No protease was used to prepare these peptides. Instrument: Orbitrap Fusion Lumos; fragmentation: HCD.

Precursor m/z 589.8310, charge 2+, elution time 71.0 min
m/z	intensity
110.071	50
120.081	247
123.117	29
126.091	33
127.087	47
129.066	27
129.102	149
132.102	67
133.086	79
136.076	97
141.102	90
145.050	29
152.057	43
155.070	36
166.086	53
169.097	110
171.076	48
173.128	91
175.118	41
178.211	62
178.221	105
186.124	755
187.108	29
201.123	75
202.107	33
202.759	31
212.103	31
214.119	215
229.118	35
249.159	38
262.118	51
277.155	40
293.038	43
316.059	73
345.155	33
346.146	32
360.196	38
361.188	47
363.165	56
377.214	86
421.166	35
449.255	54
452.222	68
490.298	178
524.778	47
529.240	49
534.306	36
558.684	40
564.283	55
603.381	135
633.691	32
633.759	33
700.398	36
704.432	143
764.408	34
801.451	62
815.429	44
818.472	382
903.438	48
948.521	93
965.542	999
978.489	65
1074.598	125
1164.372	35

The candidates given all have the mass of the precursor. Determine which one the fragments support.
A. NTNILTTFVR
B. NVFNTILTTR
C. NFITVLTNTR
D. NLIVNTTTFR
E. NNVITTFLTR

Answer: B

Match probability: 99%
Peak identities:
immonium F: 120.081
y1: 175.118
a2: 186.124
b2: 214.119
internal FN: 262.118
internal FNT-H2O: 345.155
b3: 361.188
internal FNT: 363.165
y3: 377.214
y4: 490.298
y5: 603.381
y6: 704.432
y7-NH3: 801.451
y7: 818.472
y8-NH3: 948.521
y8: 965.542